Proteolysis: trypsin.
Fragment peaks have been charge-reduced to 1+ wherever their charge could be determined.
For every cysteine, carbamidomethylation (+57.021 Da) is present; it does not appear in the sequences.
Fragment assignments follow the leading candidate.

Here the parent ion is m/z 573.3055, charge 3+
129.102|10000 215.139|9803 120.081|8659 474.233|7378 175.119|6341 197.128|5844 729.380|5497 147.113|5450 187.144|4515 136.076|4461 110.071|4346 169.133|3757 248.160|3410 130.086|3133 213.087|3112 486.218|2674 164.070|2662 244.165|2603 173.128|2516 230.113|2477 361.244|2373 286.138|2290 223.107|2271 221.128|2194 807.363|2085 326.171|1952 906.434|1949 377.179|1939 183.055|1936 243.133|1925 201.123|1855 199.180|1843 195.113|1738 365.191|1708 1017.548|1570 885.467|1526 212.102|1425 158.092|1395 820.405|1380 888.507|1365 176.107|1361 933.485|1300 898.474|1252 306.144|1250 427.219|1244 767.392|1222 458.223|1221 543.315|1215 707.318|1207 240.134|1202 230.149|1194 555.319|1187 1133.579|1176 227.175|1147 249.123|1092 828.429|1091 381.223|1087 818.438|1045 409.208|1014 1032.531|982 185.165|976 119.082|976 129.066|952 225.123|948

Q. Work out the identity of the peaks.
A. y1-H2O = 129.102 | a2 = 215.139 | imm. F = 120.081 | y6 = 729.380 | y1 = 147.113 | imm. H = 110.071 | y1-NH3 = 130.086 | internal PNHH = 486.218 | y2 = 244.165 | internal QTF = 377.179 | b2 = 243.133 | y6²⁺ = 365.191 | y8 = 885.467 | internal TFG = 306.144 | y10 = 1133.579 | y3 = 381.223 | y9 = 1032.531 | b2-H2O = 225.123

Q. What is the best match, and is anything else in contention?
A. ELLTQTFGVPNHHPK
Confidence: 99%

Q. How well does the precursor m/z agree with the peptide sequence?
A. The deviation from the calculated m/z of 573.3055 is 0.0 ppm.

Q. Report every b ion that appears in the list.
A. b2.

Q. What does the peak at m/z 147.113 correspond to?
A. Peak at m/z 147.113, assigned y1: the last residue (K), charge 1+.

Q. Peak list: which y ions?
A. y1, y2, y3, y6, y8, y9 and y10.